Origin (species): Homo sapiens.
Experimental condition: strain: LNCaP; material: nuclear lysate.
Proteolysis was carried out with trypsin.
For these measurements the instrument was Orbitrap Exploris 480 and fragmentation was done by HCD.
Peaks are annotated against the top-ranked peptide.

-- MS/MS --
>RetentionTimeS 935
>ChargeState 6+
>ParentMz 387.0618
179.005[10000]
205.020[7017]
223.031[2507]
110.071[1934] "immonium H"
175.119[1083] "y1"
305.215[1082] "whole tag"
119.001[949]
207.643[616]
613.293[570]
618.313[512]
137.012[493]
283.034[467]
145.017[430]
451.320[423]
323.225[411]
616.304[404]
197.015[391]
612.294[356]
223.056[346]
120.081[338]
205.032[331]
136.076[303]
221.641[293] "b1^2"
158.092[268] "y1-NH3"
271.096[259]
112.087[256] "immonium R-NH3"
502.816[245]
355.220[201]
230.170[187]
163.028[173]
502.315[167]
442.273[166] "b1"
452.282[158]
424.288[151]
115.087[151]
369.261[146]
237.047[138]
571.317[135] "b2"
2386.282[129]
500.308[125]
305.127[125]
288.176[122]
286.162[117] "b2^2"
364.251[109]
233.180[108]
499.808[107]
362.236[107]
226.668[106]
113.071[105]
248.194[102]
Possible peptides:
  [TMTpro]-HEISM[Oxidation]QVARAK[TMTpro]GLPR 0.60
Neutral mass: 2316.327 Da